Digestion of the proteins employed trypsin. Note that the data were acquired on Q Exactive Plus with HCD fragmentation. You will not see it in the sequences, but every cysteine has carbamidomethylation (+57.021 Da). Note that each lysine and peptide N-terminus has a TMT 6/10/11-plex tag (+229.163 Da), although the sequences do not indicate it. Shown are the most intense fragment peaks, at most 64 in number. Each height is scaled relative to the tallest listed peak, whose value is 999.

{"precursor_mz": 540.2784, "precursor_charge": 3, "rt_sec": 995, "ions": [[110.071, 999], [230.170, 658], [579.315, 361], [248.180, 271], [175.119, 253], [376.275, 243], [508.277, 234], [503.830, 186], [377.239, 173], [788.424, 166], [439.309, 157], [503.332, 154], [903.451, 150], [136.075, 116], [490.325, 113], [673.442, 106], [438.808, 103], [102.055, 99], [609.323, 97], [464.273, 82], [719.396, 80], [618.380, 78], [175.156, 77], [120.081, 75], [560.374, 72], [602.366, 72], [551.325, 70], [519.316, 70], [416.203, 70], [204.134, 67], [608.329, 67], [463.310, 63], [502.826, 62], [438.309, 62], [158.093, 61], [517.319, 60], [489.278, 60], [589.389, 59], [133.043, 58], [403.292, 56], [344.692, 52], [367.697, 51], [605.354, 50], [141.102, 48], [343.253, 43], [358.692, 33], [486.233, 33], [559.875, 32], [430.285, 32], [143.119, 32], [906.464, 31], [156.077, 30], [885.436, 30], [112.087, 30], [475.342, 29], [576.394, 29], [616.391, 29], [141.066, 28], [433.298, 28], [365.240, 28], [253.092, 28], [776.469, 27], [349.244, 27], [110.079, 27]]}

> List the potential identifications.
FMAHN[Deamidated]GEINTVR
Chance of being right: 99%

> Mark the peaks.
- 102.055: E immonium
- 110.071: H immonium
- 112.087: R-17 immonium
- 120.081: F immonium
- 158.093: y1-17
- 175.119: y1
- 230.170: intact tag
- 253.092: internal HN[Deamidated]
- 349.244: a1
- 358.692: b4^2
- 377.239: b1
- 416.203: b5^2
- 489.278: y4
- 508.277: b2
- 551.325: a3
- 579.315: b3
- 602.366: y5
- 788.424: y7
- 885.436: y8-18
- 903.451: y8

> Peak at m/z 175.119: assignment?
The peak at m/z 175.119 belongs to y1, i.e. the last residue (R), charge 1+.

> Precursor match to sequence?
Calculated m/z 540.2785 implies an error of -0.2 ppm.

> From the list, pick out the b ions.
b1, b2, b3, b4 and b5.

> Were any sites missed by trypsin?
No, none.